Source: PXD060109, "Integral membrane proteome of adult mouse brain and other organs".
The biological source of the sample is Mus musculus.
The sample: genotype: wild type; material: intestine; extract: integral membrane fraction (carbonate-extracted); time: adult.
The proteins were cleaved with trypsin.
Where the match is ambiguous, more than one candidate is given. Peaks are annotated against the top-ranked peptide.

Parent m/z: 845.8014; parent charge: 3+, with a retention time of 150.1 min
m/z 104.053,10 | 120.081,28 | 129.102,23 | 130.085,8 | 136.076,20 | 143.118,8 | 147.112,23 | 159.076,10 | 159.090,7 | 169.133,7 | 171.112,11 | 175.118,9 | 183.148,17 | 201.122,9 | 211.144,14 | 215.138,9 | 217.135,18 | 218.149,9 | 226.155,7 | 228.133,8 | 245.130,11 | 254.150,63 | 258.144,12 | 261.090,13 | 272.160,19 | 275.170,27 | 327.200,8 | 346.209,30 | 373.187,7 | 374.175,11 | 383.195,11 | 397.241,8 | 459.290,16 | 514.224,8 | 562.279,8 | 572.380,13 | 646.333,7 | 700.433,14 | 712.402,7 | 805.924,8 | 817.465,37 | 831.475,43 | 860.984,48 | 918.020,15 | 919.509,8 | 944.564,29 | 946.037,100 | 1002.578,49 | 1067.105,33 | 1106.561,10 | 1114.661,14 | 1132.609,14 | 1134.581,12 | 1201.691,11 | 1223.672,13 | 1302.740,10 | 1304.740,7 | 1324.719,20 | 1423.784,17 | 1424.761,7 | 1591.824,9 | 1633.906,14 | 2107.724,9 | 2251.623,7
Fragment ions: no ion series assigned
Suggested sequence: no confident match
Precursor neutral mass: 2534.382 Da